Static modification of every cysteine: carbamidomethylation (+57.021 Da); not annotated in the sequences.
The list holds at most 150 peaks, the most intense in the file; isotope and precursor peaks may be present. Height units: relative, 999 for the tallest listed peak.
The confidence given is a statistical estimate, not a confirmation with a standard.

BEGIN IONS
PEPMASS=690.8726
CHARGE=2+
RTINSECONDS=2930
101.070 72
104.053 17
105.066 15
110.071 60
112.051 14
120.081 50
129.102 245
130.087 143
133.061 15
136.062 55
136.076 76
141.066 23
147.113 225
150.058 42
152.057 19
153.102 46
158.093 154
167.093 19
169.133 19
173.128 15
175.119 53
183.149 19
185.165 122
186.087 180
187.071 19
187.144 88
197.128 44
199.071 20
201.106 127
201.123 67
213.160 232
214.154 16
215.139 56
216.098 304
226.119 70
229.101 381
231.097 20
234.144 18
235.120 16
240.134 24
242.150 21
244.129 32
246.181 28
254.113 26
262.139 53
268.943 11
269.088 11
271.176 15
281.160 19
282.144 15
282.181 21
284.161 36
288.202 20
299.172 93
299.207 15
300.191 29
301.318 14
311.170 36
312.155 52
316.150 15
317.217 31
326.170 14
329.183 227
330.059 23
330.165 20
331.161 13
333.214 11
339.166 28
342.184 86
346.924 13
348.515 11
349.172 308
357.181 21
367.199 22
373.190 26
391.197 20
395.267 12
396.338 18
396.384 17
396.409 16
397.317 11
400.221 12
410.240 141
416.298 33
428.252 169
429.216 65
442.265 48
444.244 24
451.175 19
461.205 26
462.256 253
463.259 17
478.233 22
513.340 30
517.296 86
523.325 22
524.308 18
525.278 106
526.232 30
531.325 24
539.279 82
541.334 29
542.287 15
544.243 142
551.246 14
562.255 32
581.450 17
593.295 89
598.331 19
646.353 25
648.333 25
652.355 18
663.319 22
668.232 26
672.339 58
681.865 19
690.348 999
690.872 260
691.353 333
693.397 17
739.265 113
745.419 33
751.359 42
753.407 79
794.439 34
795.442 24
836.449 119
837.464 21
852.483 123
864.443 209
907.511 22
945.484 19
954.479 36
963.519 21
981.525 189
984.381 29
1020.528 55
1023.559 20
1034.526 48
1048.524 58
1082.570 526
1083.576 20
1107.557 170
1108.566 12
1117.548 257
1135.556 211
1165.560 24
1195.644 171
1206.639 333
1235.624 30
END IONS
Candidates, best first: unassigned

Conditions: Digestion: trypsin. Data acquired on Q Exactive.